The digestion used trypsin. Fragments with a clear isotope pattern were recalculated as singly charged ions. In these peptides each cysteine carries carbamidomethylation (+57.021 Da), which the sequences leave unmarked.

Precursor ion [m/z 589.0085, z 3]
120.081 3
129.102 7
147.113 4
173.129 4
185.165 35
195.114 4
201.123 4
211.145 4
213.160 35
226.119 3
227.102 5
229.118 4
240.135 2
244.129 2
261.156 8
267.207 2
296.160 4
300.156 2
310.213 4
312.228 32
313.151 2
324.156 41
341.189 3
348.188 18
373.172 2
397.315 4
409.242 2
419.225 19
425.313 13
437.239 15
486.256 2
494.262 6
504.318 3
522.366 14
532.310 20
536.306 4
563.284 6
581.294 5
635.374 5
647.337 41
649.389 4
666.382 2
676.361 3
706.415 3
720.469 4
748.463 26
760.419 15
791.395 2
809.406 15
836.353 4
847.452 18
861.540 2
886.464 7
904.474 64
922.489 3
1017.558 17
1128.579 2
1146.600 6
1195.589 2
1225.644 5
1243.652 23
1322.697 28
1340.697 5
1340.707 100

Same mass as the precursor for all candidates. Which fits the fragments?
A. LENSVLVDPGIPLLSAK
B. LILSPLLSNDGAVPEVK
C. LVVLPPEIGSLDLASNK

LVVLPPEIGSLDLASNK, choice C. Number of matched b and y ions: 1 for A, 2 for B and 19 for C.

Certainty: 99%
Assigned peaks: 147.11 (y1+), 261.16 (y2+), 348.19 (y3+), 419.23 (y4+), 532.31 (y5+), 647.34 (y6+), 760.42 (y7+), 847.45 (y8+), 904.47 (y9+), 1017.56 (y10+), 1146.60 (y11+), 1243.65 (y12+), 1340.71 (y13+), 213.16 (b2+), 312.23 (b3+), 425.31 (b4+), 522.37 (b5+), 748.46 (b7+), 861.54 (b8+), 129.10 (y1-H2O+), 244.13 (y2-NH3+), 886.46 (y9-H2O+), 1225.64 (y12-H2O+), 1322.70 (y13-H2O+), 185.17 (a2+), 397.32 (a4+), 720.47 (a7+), 173.13 (int(SL-CO)), 195.11 (int(PP)), 201.12 (int(SL)), 211.15 (int(LP)), 227.10 (int(PE)), 229.12 (int(LD)), 300.16 (int(EIG)), 310.21 (int(VLP)), 324.16 (int(PPE)), 373.17 (int(GSLD)), 437.24 (int(LPPE)), 494.26 (int(PPEIG)), 581.29 (int(PPEIGS))